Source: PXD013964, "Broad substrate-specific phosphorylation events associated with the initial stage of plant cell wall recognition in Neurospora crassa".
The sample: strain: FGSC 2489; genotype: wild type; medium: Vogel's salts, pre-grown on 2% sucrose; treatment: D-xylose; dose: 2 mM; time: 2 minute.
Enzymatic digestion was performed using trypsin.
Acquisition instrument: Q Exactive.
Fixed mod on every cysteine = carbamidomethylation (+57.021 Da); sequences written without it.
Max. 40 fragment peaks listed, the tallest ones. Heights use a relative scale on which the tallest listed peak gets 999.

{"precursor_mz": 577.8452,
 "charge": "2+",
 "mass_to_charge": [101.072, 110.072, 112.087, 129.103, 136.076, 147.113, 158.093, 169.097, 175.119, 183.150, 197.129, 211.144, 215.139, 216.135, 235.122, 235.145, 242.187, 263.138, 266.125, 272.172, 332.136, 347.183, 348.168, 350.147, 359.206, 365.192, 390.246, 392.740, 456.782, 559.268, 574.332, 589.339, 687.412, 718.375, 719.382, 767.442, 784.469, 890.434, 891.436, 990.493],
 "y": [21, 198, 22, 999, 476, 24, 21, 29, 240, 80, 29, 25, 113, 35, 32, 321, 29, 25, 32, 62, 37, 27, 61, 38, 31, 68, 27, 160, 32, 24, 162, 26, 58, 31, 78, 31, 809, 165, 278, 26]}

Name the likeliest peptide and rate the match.
ELKPISKPSR [firm, 98%]

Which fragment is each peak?
175.119 is y1 | 359.206 is y3 | 574.332 is y5 | 687.412 is y6 | 784.469 is y7 | 392.740 is y7 2+ | 456.782 is y8 2+ | 158.093 is y1-NH3 | 767.442 is y7-NH3 | 215.139 is a2 | 112.087 is R-NH3 immonium

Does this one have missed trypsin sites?
No missed sites.